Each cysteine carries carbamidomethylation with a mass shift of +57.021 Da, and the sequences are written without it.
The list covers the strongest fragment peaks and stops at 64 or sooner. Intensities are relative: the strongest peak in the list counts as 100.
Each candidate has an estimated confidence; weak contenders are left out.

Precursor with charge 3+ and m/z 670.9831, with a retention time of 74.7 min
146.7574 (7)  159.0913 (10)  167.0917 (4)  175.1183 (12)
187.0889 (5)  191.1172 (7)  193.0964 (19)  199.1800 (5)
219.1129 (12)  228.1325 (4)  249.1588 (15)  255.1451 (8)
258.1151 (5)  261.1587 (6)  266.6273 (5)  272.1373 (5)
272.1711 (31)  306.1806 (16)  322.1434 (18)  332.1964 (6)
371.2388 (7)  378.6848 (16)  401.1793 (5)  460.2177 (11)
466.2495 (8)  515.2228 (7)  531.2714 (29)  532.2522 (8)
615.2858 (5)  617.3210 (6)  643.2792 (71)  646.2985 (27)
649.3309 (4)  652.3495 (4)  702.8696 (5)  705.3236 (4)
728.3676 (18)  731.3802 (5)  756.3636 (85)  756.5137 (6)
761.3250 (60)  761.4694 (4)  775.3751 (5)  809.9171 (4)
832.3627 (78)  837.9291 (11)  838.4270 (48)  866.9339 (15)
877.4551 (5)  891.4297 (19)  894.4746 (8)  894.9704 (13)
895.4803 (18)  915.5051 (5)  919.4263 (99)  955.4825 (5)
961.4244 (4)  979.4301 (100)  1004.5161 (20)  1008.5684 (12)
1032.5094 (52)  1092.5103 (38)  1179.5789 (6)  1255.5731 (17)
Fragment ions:
175.1183  y1 +R
272.1711  y2 +P
371.2388  y3 +V
531.2714  y4 +C
646.2985  y5 +D
761.3250  y6 +D
832.3627  y7 +A
979.4301  y8 +F
1092.5103  y9 +I
1255.5731  y10 +Y
272.1373  b2 +RD
401.1793  b3 +E
515.2228  b4 +N
258.1151  b4^2
643.2792  b5 +Q
322.1434  b5^2
756.3636  b6 +L
378.6848  b6^2
919.4263  b7 +Y
460.2177  b7^2
1032.5094  b8 +I
1179.5789  b9 +F
255.1451  y2-NH3
961.4244  y8-H2O
615.2858  a5
728.3676  a6
891.4297  a7
1004.5161  a8
191.1172  int. FA-CO
219.1129  int. FA
261.1587  int. IF
332.1964  int. IFA
First choice: RDENQLYIFADDCVPR (confidence 99%)
Modified residues: only the fixed ones
Theoretical neutral mass: 2009.9265 Da
Precursor mass error: +0.5 ppm
Intensity explained: 75%
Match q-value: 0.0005
Order taken from the database: R1-D2

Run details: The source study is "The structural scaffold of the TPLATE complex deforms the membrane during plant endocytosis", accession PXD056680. Origin (species): Arabidopsis thaliana. Cleaved with trypsin.